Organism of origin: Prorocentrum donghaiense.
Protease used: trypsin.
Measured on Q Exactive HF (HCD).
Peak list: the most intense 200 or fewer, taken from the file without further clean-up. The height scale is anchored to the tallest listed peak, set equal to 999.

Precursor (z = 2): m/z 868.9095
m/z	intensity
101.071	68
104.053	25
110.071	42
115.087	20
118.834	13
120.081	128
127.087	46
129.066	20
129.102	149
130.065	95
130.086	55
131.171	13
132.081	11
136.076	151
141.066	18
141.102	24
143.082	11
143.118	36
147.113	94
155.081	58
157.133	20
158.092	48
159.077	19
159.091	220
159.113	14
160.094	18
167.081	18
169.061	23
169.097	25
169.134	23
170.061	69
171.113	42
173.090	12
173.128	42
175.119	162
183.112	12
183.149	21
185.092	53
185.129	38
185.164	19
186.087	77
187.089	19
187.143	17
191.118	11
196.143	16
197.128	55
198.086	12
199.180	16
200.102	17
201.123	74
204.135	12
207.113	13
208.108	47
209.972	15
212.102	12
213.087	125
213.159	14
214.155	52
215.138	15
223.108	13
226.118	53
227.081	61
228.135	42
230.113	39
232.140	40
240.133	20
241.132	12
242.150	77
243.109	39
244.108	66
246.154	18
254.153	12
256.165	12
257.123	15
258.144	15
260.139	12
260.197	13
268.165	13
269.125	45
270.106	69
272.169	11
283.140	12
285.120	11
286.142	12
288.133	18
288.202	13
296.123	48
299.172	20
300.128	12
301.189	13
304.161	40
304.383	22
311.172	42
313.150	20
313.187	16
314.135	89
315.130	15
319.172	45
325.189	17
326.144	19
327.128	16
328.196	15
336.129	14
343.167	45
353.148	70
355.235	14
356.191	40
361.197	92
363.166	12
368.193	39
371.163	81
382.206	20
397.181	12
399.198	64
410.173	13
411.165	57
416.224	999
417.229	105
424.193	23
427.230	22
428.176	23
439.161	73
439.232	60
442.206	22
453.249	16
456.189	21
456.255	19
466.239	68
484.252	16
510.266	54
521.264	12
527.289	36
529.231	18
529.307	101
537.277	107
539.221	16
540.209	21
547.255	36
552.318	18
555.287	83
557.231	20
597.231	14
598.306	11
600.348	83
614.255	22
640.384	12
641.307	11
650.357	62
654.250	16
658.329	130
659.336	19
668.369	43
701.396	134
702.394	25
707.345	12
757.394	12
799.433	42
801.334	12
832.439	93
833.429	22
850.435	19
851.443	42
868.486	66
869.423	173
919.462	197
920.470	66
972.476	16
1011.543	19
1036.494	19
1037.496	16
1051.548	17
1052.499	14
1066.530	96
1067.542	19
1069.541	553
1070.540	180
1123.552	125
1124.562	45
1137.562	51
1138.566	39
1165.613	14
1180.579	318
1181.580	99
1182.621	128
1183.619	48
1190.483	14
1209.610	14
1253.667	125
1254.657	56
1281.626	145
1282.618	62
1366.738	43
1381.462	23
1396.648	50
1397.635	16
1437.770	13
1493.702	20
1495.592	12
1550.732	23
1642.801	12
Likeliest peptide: WGPDTGGFSMTAIPSGR
ID confidence: 0.99
Modified residues: none; Elemental formula: C76H113N21O24S; Monoisotopic mass: 1735.7988 Da; Cleavages seen: 16 of 16; Residues the ladder does not order: none
Peak labels: 175.119 y(1) +R, 232.140 y(2) +G, 319.172 y(3) +S, 416.224 y(4) +P, 529.307 y(5) +I, 600.348 y(6) +A, 701.396 y(7) +T, 832.439 y(8) +M, 919.462 y(9) +S, 1066.530 y(10) +F, 1123.552 y(11) +G, 1180.579 y(12) +G, 1281.626 y(13) +T, 641.307 y(13)++, 1396.648 y(14) +D, 1493.702 y(15) +P, 1550.732 y(16) +G, 244.108 b(2) +WG, 456.189 b(4) +PD, 557.231 b(5) +T, 614.255 b(6) +G, 158.092 y(1)-NH3, 399.198 y(4)-NH3, 539.221 b(5)-H2O, 1190.483 b(12)-H2O, 127.087 internal GP-CO, 141.066 internal TG-H2O, 155.081 internal GP, 157.133 internal AI-CO, 159.077 internal TG, 167.081 internal PS-H2O, 173.090 internal TA, 185.092 internal PS, 185.129 internal AI, 213.087 internal PD, 270.106 internal GPD, 296.123 internal PDT-H2O, 314.135 internal PDT, 363.166 internal TGGF, 428.176 internal PDTGG, 104.053 imm(M), 120.081 imm(F), 159.091 imm(W), 160.094 imm(W) isotope, 417.229 y(4) isotope, 702.394 y(7) isotope, 920.470 y(9) isotope, 1067.542 y(10) isotope, 1124.562 y(11) isotope, 1181.580 y(12) isotope, 1282.618 y(13) isotope